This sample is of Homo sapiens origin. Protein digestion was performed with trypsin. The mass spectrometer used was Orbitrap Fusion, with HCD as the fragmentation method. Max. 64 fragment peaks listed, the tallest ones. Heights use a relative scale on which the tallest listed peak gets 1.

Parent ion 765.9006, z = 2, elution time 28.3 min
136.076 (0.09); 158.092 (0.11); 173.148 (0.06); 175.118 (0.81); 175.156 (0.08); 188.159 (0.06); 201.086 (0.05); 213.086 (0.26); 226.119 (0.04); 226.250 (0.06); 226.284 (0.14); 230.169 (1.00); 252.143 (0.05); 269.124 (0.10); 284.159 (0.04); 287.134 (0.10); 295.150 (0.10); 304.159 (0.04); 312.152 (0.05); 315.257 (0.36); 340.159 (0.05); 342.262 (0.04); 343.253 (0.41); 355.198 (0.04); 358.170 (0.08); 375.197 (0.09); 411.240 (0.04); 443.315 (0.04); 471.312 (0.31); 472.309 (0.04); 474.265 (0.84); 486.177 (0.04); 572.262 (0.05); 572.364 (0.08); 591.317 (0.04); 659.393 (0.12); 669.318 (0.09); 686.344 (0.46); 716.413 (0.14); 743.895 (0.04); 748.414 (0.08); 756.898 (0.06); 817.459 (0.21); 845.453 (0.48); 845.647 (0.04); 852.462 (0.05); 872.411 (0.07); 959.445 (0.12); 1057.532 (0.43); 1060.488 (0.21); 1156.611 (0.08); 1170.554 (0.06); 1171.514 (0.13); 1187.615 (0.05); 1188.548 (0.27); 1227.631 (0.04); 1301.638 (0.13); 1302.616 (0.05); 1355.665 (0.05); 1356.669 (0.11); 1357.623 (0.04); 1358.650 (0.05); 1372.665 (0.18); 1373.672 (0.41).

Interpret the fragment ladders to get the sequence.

Precursor (2+) at m/z 765.9006: neutral mass 1529.787 Da.

y ions read from the C-terminal end; the starting point is water plus a proton (19.018):
y1 175.118: +156.100 = R
y2 304.159: +129.041 = E
y3 375.197: +71.038 = A
y4 474.265: +99.068 = V
y6 686.344: +212.079 = a mass that would fit D + P
y 872.411: +186.067 = a mass that would fit W, or A + D, or E + G
y 959.445: +87.034 = S
y 1060.488: +101.043 = T
y 1188.548: +128.060 = Q
How far from the last y ion to MH+? 342.25 = L/I with the terminal +229.16

The b series is read from the N-terminus and starts from a proton (1.007):
b1 343.253: +342.246 = L/I with the terminal +229.16
b2 471.312: +128.059 = Q
b3 572.364: +101.052 = T
b4 659.393: +87.029 = S
b5 716.413: +57.020 = G
b6 845.453: +129.040 = E
b8 1057.532: +212.079 = a mass that would fit D + P
b9 1156.611: +99.079 = V
b10 1227.631: +71.020 = A
b11 1356.669: +129.038 = E
From the last b ion to the whole peptide (MH+ - H2O): 156.11 = R

These singly charged ions give only part of the sequence: [TMT6plex]-LQTSGE[212.079]VAER. L stands for leucine or isoleucine, which have the same mass.

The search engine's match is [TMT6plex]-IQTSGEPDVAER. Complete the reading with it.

The gap of 212.079 is PD, calculated 212.080.
Total: 1529.789 Da calculated, 1529.787 Da from the precursor.

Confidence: high
Ion assignments: 158.092 y1-NH3, 175.118 y1, 201.086 internal AE, 213.086 internal PD, 230.169 whole tag, 287.134 y2-NH3, 304.159 y2, 312.152 internal PDV, 315.257 a1, 343.253 b1, 358.170 y3-NH3, 375.197 y3, 443.315 a2, 471.312 b2, 474.265 y4, 572.262 y5-NH3, 572.364 b3, 659.393 b4, 669.318 y6-NH3, 686.344 y6, 716.413 b5, 756.898 precursor-H2O²⁺, 817.459 a6, 845.453 b6, 872.411 y8, 959.445 y9, 1057.532 b8, 1060.488 y10, 1156.611 b9, 1171.514 y11-NH3, 1188.548 y11, 1227.631 b10, 1356.669 b11